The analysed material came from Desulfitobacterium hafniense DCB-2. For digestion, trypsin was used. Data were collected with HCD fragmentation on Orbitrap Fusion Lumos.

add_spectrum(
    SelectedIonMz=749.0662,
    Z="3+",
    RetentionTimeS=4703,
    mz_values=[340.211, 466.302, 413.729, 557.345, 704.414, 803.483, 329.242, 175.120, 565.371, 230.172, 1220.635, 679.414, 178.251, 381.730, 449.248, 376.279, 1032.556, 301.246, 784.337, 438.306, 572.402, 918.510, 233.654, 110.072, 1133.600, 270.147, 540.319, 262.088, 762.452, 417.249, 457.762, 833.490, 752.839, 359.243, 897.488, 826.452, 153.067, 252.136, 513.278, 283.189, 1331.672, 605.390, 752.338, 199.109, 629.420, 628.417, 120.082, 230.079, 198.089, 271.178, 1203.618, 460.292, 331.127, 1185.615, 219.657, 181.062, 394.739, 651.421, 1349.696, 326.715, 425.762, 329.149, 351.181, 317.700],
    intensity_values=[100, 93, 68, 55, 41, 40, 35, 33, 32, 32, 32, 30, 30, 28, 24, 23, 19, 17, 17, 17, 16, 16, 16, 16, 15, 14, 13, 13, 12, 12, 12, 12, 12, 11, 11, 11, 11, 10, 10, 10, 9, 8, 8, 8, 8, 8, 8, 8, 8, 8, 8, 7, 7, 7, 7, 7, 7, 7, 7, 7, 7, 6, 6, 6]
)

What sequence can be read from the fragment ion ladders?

Neutral mass 2244.177 Da (precursor m/z 749.0662, 3+).

The y series goes from the C-terminus, and its starting value is water plus a proton (19.018):
y1 175.120: +156.102 = R
y3 359.243: +184.123 = a mass that would fit A + L/I
y4 460.292: +101.049 = T
y5 557.345: +97.053 = P
y6 704.414: +147.069 = F
y7 803.483: +99.069 = V
y8 918.510: +115.027 = D
y9 1032.556: +114.046 = N
y10 1133.600: +101.044 = T
y11 1220.635: +87.035 = S
What is left from the last y ion to MH+: 1024.55 = a stretch that the mass alone does not identify

For the b series, read from the N-terminus and start from a proton (1.007):
b1 329.242: +328.235 = V with the terminal +229.16
b2 466.302: +137.060 = H
b3 565.371: +99.069 = V
b4 679.414: +114.043 = N
b5 826.452: +147.038 = M(+15.99)
b6 897.488: +71.036 = A

Joining the ladders at b 897.488 and y 1220.635: 128.07 = Q

Reading, N- to C-terminus: [+229.1629]-VHVNM[+15.9949]AQSTNDVFPT(184.123 Da)R (unresolved stretches are given as masses).

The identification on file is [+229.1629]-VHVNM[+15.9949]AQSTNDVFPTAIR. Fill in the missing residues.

184.123 Da is AI, whose residues add up to 184.121.
Total: 2244.152 Da calculated, 2244.177 Da from the precursor.

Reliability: 99%
Peak assignments:
* 175.120 = y1 +R
* 359.243 = y3 +AI
* 460.292 = y4 +T
* 557.345 = y5 +P
* 704.414 = y6 +F
* 803.483 = y7 +V
* 918.510 = y8 +D
* 1032.556 = y9 +N
* 1133.600 = y10 +T
* 1220.635 = y11 +S
* 329.242 = b1 +[+229.1629]-V
* 466.302 = b2 +H
* 233.654 = b2++
* 565.371 = b3 +V
* 283.189 = b3++
* 679.414 = b4 +N
* 340.211 = b4++
* 826.452 = b5 +M[+15.9949]
* 413.729 = b5++
* 897.488 = b6 +A
* 449.248 = b6++
* 513.278 = b7++ +Q
* 271.178 = y2-NH3
* 540.319 = y5-NH3
* 1203.618 = y11-NH3
* 1331.672 = y12-NH3
* 762.452 = b5-CH4SO
* 833.490 = b6-CH4SO
* 301.246 = a1
* 438.306 = a2
* 651.421 = a4
* 199.109 = internal PT
* 230.079 = internal ND
* 252.136 = internal PTA-H2O
* 262.088 = internal NM[+15.9949]
* 270.147 = internal PTA
* 329.149 = internal NDV
* 331.127 = internal TND
* 351.181 = internal HVN
* 110.072 = imm H
* 120.082 = imm F
* 230.172 = tag ion